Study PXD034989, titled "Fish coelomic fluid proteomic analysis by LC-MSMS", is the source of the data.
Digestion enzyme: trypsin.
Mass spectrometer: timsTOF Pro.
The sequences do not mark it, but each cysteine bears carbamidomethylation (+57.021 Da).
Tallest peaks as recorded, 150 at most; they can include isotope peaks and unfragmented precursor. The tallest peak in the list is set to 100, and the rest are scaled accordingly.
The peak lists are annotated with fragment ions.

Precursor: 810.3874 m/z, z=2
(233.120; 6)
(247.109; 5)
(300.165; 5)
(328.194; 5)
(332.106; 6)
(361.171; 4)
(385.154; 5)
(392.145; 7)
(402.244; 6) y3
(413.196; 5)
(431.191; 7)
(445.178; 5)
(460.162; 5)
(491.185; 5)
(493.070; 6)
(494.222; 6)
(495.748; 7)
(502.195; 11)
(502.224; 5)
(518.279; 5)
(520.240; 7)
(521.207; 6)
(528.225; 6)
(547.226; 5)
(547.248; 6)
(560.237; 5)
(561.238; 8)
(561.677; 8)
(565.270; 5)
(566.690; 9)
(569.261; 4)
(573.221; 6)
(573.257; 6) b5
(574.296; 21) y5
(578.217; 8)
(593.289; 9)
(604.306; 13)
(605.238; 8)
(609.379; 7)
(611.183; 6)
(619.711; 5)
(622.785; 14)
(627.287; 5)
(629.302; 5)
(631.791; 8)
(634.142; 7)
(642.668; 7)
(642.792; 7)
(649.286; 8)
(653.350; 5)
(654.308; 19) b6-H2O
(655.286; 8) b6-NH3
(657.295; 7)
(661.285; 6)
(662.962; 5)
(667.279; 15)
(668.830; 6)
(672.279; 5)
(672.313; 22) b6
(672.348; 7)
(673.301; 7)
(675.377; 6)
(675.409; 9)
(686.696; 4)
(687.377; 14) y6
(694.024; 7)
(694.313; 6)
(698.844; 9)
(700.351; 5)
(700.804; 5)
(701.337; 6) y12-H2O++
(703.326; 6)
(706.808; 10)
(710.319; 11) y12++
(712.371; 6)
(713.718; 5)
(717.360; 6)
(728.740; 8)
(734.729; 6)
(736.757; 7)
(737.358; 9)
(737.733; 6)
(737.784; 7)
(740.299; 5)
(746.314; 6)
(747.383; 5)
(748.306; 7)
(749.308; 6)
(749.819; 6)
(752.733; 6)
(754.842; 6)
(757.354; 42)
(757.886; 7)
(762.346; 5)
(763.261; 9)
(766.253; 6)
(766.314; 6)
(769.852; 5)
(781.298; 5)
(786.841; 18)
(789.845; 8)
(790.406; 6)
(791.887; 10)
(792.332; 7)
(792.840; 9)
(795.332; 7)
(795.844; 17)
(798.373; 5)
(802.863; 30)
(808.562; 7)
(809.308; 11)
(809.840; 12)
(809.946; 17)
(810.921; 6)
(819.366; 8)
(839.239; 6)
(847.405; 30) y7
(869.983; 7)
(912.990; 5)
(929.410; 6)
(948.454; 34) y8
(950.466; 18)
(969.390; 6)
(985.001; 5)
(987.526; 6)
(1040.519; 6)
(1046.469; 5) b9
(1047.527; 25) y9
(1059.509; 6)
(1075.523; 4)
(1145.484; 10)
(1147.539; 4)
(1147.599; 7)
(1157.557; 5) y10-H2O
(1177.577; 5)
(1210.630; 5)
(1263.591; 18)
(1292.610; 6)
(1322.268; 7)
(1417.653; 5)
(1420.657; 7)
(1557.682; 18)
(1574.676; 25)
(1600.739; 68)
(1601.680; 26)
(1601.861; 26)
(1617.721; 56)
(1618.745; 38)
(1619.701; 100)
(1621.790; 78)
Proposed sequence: ISEDQVTCLGDLNR (confidence 99%)
Modified residues: only the fixed ones
Theoretical neutral mass: 1618.7621 Da
Error: -1.1 ppm
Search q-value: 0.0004
Protein: deoxyribonuclease II (dnase2b, A0A8D0ARI4)
Neutral mass: 1618.760 Da